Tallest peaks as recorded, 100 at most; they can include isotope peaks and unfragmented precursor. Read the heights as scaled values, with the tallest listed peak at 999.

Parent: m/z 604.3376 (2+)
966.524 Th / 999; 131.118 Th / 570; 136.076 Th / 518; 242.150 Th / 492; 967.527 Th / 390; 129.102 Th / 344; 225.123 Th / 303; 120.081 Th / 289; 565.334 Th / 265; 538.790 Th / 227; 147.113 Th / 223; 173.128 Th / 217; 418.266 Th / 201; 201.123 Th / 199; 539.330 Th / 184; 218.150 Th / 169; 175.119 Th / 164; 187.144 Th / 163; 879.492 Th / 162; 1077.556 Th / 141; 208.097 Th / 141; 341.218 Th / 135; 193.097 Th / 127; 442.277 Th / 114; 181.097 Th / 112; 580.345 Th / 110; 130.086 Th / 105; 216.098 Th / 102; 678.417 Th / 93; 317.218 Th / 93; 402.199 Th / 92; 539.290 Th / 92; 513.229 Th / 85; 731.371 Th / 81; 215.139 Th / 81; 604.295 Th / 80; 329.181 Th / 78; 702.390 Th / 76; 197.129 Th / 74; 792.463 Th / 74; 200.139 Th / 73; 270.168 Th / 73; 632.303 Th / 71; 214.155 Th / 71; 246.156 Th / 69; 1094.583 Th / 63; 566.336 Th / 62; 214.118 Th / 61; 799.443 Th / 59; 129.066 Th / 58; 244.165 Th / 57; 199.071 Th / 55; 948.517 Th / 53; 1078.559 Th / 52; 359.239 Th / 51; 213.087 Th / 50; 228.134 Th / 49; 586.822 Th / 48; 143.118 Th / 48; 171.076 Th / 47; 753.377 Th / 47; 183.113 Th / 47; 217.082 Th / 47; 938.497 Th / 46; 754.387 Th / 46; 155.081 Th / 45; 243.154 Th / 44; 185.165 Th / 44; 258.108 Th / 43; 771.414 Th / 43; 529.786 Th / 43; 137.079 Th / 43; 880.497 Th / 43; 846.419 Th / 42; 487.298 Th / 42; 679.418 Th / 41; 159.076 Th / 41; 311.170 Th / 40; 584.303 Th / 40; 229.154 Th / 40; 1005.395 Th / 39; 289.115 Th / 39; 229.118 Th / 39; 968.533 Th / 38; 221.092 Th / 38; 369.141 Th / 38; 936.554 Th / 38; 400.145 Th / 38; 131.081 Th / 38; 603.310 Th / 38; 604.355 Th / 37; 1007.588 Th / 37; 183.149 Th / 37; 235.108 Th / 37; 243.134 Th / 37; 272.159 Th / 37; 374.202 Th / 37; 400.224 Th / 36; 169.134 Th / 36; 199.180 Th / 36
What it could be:
  LQSSNIFTVAK: secure, 99%
Mods: none
Mass error: -0.2 ppm
Backbone bonds with an ion: 10 of 10
Species: Homo sapiens
Measured neutral mass: 1206.661 Da
Order not shown by the fragments: none
Peak assignments:
120.081: imm(F)
129.102: y1-18
130.086: y1-17
147.113: y1
200.139: y2-18
201.123: y2-17
214.155: a2
216.098: internal QS
218.150: y2
225.123: b2-17
228.134: internal NI
242.150: b2
243.154: b2 M+1
272.159: internal TVA
289.115: internal SSN
311.170: b3-18
317.218: y3
329.181: b3
402.199: internal SSNI
418.266: y4
513.229: b5-17
538.790: y10-18^2
539.290: y10-18^2 M+1
565.334: y5
566.336: y5 M+1
678.417: y6
679.418: y6 M+1
792.463: y7
879.492: y8
880.497: y8 M+1
948.517: y9-18
966.524: y9
967.527: y9 M+1
968.533: y9 M+2
1077.556: y10-17
1078.559: y10-17 M+1
1094.583: y10

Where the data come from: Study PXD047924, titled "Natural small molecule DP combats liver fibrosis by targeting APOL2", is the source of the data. Biological source: Homo sapiens. Experimental condition: strain: LX-2; material: hepatic stellate cell lysate (in vitro labeling); comparison: 10 µM DP-PT probe versus 10 µM DP-PT probe plus 50 µM DP. Peptides were generated by digestion with trypsin. Recorded with HCD fragmentation (instrument: Q Exactive).